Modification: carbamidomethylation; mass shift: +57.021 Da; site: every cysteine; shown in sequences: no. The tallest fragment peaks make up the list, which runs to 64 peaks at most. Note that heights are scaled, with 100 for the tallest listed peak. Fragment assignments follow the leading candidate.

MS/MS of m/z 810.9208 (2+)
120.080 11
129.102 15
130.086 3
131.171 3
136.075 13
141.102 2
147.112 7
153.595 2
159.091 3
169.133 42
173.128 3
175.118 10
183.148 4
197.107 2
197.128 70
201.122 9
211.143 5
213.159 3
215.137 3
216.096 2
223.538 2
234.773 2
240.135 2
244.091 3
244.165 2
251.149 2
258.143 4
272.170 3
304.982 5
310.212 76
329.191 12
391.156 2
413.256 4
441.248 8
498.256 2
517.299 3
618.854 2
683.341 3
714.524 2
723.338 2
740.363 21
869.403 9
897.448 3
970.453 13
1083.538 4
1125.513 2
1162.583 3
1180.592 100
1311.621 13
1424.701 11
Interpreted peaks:
1180.59 → y12
310.21 → b3
197.13 → b2
169.13 → a2
740.36 → y8
970.45 → y10
1311.62 → y13
329.19 → y3
1424.70 → y14
175.12 → y1
869.40 → y9
441.25 → b4
211.14 → int PL
413.26 → a4
1083.54 → y11
183.15 → int PL-CO
272.17 → y2
1162.58 → y12-H2O
683.34 → y7
215.14 → int LT
213.16 → int VL
723.34 → y8-NH3
498.26 → int PLTEG
Candidate: PVLMPLTEGPGAEGPR
How sure: 0.99
Competing matches: n/a
Calculated monoisotopic mass: 1619.8341 Da; Mass error: -4.4 ppm; Backbone bonds with an ion: 11 of 15; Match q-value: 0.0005; Organism: Mus musculus; Neutral mass: 1619.827 Da

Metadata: The analysed material came from Mus musculus. Sample details: material: male germ cells; fraction: fraction 3. The protease used was trypsin. Spectra were recorded on Q Exactive HF using HCD fragmentation.